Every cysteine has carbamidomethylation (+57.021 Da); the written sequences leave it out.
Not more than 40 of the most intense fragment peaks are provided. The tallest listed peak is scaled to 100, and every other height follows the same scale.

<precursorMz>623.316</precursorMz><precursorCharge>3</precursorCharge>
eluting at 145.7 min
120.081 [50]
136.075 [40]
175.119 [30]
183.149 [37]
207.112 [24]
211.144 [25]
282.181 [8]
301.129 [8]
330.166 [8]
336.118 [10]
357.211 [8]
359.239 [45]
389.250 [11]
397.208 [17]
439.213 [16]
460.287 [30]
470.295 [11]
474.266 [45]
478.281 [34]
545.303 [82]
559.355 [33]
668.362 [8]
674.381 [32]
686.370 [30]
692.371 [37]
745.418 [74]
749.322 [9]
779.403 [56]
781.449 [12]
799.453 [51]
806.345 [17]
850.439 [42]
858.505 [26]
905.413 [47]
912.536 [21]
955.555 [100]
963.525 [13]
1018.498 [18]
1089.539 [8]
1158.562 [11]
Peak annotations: immonium F 120.081; immonium Y 136.075; y1 175.119; b3 336.118; b6 749.322; b7 806.345; b8 905.413; y9 963.525
Possible sequences:
* N[Deamidated]GYLYHGVVAAFAESLR [0.65]
* AFENASGNKVAYNLVDR [0.05]
More than one sequence is compatible with the scan.

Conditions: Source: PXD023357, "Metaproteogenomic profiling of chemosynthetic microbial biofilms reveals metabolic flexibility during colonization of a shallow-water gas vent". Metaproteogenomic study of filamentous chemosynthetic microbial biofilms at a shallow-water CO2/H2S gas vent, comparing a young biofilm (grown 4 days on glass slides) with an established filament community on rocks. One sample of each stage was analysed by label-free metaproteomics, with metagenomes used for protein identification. Recorded for this sample: organism: microbial mat metagenome (Epsilon- and Gammaproteobacteria); material: filamentous microbial biofilm; setting: shallow-water marine gas vent, about 3 m depth; extract: total protein, Laemmli buffer and urea, in-gel trypsin digest; method: label-free nanoLC-MS/MS, C18, Q Exactive HF, data-dependent acquisition. Enzyme used for proteolysis: trypsin.